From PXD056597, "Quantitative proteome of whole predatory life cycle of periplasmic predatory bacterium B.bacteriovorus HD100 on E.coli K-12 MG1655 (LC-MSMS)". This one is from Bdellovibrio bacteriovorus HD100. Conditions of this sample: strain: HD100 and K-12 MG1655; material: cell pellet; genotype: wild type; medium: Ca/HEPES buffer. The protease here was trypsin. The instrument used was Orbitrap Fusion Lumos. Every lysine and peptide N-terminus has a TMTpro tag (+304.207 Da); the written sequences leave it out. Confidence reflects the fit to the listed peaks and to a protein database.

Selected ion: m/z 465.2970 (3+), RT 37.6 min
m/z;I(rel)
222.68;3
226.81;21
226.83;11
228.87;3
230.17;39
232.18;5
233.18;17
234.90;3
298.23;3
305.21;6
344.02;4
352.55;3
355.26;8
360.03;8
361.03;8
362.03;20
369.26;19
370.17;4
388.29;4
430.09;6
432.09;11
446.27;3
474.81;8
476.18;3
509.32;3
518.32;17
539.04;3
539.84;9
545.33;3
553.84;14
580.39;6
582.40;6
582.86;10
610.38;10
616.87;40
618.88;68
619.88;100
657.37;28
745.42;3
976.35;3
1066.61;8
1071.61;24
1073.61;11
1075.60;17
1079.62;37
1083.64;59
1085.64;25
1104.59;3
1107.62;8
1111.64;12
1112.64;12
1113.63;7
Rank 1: KPNSALR
Certainty: strong, 90%
PTMs: only the fixed ones; Precursor error: -0.5 ppm; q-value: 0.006; Order not fixed by the main ion series: P2-N3
Ion assignments: 446.27 y4; 657.37 y6 +PN; 369.26 b1(2+) +K; 474.81 b3(2+) +PN; 518.32 b4(2+) +S; 553.84 b5(2+) +A; 610.38 b6(2+) +L; 509.32 b4-H2O(2+); 545.33 b5-NH3(2+); 305.21 whole tag